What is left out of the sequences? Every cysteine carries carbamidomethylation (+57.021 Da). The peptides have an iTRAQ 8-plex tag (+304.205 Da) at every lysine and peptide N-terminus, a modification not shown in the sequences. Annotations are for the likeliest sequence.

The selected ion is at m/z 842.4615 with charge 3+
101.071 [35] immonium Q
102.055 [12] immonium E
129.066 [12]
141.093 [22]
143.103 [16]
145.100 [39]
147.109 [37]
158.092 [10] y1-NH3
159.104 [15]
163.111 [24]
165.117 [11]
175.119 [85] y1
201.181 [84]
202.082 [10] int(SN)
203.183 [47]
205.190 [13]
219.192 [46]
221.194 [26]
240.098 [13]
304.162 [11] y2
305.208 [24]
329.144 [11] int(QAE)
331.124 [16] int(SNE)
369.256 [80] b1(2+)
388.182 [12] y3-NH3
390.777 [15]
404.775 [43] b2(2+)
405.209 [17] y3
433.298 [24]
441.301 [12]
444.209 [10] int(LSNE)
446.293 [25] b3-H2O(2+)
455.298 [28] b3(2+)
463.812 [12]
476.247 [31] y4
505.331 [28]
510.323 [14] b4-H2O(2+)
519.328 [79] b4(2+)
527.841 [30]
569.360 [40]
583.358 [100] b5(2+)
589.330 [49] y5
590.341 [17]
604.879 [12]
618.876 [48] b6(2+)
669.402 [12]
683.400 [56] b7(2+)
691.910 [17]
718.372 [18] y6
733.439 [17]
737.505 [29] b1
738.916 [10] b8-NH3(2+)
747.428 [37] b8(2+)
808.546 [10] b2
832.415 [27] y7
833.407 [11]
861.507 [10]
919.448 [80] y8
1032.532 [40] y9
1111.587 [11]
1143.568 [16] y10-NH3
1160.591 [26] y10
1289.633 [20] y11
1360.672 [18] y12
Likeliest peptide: KATQQAEQLSNELATER
Posterior probability: 99%
Chemical formula: C92[13C]14H181N31[15N]2O37 | Calculated mass: 2524.3707 Da | Precursor mass error: -3.2 ppm | Matched intensity: 62% | Bonds covered: 16 of 16 | Protein: Myosin-11 (MYH11, A0A452E5B5) | Species: Capra hircus | Observed mass: 2524.363 Da | Stretches of unproven order: none

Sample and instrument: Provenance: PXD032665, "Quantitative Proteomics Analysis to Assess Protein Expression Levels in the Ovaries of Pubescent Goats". Origin (species): Capra hircus. Sample details: strain: Anhui white goat; material: ovary; itraq mix: prepubertal and pubertal ovaries. Proteins were subjected to digestion with trypsin. Mass spectrometer: Q Exactive HF.